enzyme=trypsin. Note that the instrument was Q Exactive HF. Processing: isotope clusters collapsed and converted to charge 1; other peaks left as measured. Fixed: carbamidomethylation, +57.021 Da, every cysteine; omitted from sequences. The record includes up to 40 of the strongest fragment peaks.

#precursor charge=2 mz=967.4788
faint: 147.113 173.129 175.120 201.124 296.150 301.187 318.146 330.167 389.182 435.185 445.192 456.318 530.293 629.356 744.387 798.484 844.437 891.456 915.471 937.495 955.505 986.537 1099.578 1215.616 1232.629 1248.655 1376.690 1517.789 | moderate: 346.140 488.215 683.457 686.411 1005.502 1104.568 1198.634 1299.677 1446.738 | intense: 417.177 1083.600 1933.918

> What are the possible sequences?
- [-17.0265]-QYAAAFTDPGMDARPVLK, probability 99%

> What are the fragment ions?
y1	147.113
a3	318.146
b3	346.140
a4	389.182
b4	417.177
AFTD internal	435.185
y4	456.318
b5	488.215
y6	683.457
y7	798.484
y9	986.537
y10	1083.600
y11	1198.634
y12	1299.677
y13	1446.738
y14	1517.789

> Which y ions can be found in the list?
y1, y4, y6, y7, y9, y10, y11, y12, y13 and y14.

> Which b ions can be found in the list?
b3, b4 and b5.

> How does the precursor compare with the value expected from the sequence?
The theoretical value, m/z 967.4775, yields a relative error of +1.4 ppm.